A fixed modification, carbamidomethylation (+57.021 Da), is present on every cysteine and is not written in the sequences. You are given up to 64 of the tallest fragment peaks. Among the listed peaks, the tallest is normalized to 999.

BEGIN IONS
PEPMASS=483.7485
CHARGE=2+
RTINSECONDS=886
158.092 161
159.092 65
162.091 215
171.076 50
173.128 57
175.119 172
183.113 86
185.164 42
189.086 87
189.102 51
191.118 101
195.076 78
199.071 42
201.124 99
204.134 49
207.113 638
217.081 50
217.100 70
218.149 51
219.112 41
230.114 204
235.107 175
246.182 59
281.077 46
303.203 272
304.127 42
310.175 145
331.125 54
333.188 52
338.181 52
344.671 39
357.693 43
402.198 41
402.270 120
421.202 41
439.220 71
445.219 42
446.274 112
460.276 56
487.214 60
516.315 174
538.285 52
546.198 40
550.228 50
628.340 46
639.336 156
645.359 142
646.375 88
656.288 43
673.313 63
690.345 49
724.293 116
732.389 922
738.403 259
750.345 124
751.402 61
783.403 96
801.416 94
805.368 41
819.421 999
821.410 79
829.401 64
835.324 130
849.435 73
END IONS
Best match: FSSENVGVK
Confidence in the match: 99%
Could also be: none
Modified residues: none
Theoretical neutral mass: 965.4818 Da
Precursor mass error: +0.7 ppm
Matched intensity: 50%
Bond coverage: 7 of 8
Order not shown by the fragments: V8-K9
Fragment ions: 246.182 -> y2, 303.203 -> y3, 402.270 -> y4, 516.315 -> y5, 645.359 -> y6, 732.389 -> y7, 819.421 -> y8, 235.107 -> b2, 357.693 -> y7-H2O++, 801.416 -> y8-H2O, 217.100 -> b2-H2O, 304.127 -> b3-H2O, 207.113 -> a2, 189.086 -> SE-CO internal, 199.071 -> SE-H2O internal, 217.081 -> SE internal, 331.125 -> SEN internal

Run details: The sample comes from Nicotiana benthamiana. Conditions of this sample: material: leaf; treatment: biotin labelling; time: 2 h; extract: streptavidin enrichment of biotinylated proteins. Digestion was done with trypsin. Fragmentation: HCD; instrument: Q Exactive.